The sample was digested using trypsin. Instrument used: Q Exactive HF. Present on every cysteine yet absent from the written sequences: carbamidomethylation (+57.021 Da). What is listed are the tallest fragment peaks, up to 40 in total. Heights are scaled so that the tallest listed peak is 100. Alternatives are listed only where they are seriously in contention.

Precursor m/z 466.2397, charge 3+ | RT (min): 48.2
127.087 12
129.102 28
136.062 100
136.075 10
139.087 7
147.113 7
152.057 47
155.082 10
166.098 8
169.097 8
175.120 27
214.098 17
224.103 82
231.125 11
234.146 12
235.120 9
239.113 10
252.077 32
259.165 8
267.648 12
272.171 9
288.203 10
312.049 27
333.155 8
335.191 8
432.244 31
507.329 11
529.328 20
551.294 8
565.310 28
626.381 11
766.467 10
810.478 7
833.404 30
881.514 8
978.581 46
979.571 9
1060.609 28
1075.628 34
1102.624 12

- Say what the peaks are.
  [(147.113, "y1"), (234.146, "y2"), (335.191, "y3"), (432.244, "y4"), (810.478, "y7"), (881.514, "y8"), (978.581, "y9"), (1075.628, "y10"), (129.102, "y1-H2O"), (551.294, "y5-H2O"), (224.103, "b3-H3PO4"), (507.329, "int(PPALK)")]

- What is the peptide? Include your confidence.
  S(ph)PGPPALKHPTSK - 99%

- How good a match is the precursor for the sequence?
  The mass error is +4.4 ppm, as the calculated m/z is 466.2377.

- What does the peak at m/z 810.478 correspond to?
  That peak, m/z 810.478, is y7: the last 7 residues (LKHPTSK), charge 1+.

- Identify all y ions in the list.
  y1, y2, y3, y4, y7, y8, y9 and y10.